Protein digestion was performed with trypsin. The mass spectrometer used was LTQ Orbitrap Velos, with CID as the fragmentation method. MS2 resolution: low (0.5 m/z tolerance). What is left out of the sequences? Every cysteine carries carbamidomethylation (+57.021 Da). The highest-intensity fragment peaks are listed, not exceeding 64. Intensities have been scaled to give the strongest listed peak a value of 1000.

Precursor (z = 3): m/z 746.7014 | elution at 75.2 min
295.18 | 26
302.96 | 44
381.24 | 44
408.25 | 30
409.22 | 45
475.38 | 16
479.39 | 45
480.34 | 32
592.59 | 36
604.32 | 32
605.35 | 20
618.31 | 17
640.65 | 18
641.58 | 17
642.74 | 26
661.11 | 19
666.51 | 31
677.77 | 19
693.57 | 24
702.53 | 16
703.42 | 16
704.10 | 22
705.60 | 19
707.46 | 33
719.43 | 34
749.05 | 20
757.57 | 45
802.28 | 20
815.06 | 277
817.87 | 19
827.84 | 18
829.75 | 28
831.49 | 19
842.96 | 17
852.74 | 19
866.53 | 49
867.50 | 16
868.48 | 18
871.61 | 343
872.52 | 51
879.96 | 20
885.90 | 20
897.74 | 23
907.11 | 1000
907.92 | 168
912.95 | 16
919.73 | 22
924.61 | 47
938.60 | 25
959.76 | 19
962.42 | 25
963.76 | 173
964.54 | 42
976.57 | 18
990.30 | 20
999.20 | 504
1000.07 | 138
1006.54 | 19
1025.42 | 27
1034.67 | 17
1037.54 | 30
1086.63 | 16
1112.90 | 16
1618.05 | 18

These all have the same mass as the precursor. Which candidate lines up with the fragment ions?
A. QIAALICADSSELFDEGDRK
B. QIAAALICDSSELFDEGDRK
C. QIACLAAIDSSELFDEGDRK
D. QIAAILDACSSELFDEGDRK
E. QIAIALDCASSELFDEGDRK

The answer is E, QIAIALDCASSELFDEGDRK. Count the b and y ions that match: 10 for A, 8 for B, 8 for C, 11 for D and 14 for E.

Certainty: firm
Annotation: b3-H2O (295.18) | y5²⁺ (302.96) | b4-H2O (408.25) | b4-NH3 (409.22) | b5-H2O (479.39) | y5 (604.32) | y17³⁺ (642.74) | y18³⁺ (666.51) | y19³⁺ (704.10) | b7-H2O (707.46) | y6 (719.43) | y13²⁺ (757.57) | y14²⁺ (815.06) | y7 (866.53) | y15²⁺ (871.61) | y16²⁺ (907.11) | b9-H2O (938.60) | y8-NH3 (962.42) | y17²⁺ (963.76) | y18²⁺ (999.20) | b19-H2O²⁺ (1037.54)